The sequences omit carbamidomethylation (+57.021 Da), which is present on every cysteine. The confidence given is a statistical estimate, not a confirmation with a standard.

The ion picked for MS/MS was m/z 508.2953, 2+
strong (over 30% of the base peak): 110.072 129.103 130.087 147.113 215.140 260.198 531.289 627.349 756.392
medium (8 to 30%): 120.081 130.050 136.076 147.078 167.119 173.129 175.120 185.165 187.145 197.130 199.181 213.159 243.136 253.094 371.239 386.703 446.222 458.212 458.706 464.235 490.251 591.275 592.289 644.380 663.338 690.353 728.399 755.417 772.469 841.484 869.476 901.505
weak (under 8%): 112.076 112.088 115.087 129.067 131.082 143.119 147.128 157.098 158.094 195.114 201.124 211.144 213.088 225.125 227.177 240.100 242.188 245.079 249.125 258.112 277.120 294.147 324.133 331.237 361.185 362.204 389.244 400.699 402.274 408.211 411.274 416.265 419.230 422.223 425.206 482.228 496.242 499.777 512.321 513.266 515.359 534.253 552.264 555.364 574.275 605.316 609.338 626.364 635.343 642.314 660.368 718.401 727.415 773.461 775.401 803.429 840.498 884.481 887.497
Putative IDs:
1. [Acetyl]-RVLTDELK (very likely)
Formula: C44H78N12O15 | Precursor mass error: +5.0 ppm | Share of listed intensity explained: 41% | Cleavages seen: 6 of 7 | Protein match: Transforming growth factor-beta-induced protein ig-h3 (TGFBI, Q15582) | Organism: Homo sapiens | Measured neutral mass: 1014.576 Da | Residues the ladder does not order: R1-V2
Ions assigned:
y(1) 147.113
y(2) 260.198
y(3) 389.244
y(5) 605.316
y(6) 718.401
b(3) 411.274
b(4) 512.321
b(5) 627.349
b(6) 756.392
b(7) 869.476
y(1)-H2O 129.103
y(1)-NH3 130.087
y(2)-H2O 242.188
b(5)-H2O 609.338
a(6) 728.399
a(7) 841.484
precursor-NH3²⁺ 499.777
imm. R-NH3 112.088

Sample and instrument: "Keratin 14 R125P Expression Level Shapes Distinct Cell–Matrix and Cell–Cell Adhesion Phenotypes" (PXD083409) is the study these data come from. Sample origin: Homo sapiens. Conditions of this sample: material: integrin adhesion complexes from keratinocytes; time: 72 h culture; extract: DTBP-crosslinked integrin adhesion complex isolation, in-gel trypsin digestion. The proteins had been digested by trypsin. The instrument in this experiment was Q Exactive HF.